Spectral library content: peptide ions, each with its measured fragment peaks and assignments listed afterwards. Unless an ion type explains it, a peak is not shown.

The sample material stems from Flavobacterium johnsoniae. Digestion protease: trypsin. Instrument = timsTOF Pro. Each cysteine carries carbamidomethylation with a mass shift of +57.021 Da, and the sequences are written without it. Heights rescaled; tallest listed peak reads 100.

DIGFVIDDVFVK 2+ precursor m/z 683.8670
201.123=16 = a2
246.178=3 = y2
247.145=3 = int. FV
268.133=3 = b3-H2O
286.138=28 = b3
344.147=2 = int. IDD
393.248=9 = y3
405.212=27 = a4
433.207=34 = b4
443.214=3 = int. VIDD
467.763=6 = y8²⁺
477.194=4 = int. DDVF
492.316=10 = y4
541.303=3 = y9²⁺
607.345=6 = y5
675.350=2 = prec-NH3²⁺
722.369=41 = y6
817.441=3 = y7-H2O
835.454=99 = y7
934.523=100 = y8
1081.592=14 = y9
1138.613=83 = y10
Match confidence: 0.99

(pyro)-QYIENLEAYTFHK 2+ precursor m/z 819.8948
247.106=2 = a2
266.162=2 = y2-H2O
284.171=3 = y2
285.134=2 = int. FH
339.165=2 = int. IEN-H2O
357.175=8 = int. IEN
360.191=7 = a3
388.186=17 = b3
428.209=2 = int. NLEA
431.238=10 = y3
517.227=10 = b4
532.286=14 = y4
561.785=4 = y9²⁺
603.276=4 = a5
614.238=2 = b5-NH3
617.796=7 = y10-NH3²⁺
631.267=22 = b5
677.339=2 = y5-H2O
682.845=3 = y11²⁺
683.348=4 = y11²⁺ isotope
695.351=21 = y5
744.354=13 = b6
748.370=1 = y6-H2O
766.388=37 = y6
810.892=4 = prec-H2O²⁺
873.387=4 = b7
877.420=1 = y7-H2O
895.429=43 = y7
944.430=5 = b8
1008.515=22 = y8
1105.529=2 = y9-NH3
1122.550=11 = y9
1234.577=3 = y10-NH3
1251.596=25 = y10
1638.782=100 = prec
Match confidence: 0.99

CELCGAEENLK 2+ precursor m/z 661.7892
262.087=34 = a2
290.075=46 = b2
403.165=40 = b3
517.254=69 = y9²⁺
632.322=37 = y5
691.252=31 = b6
703.358=30 = y6
760.386=100 = y7
903.386=38 = y8-NH3
920.408=100 = y8
Match confidence: 0.99

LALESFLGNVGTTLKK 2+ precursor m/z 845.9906
243.136=2 = int. LE
275.208=5 = y2
298.210=6 = b3
427.258=7 = b4
489.335=3 = y4
514.287=1 = b5
590.386=4 = y5
643.347=3 = b6-H2O
647.414=6 = y6
661.358=9 = b6
688.395=2 = y13-H2O²⁺
697.382=3 = y13²⁺
697.887=3 = y13²⁺ isotope
744.913=2 = y14-H2O²⁺
789.443=3 = y15²⁺
813.436=2 = b8-H2O
831.459=1 = b8
860.521=10 = y8
917.537=22 = y9
1013.604=2 = y10-NH3
1030.625=13 = y10
1177.697=8 = y11
1202.643=2 = b12
1264.729=15 = y12
1393.756=2 = y13
1506.850=14 = y14
1690.975=100 = prec
Match confidence: 0.99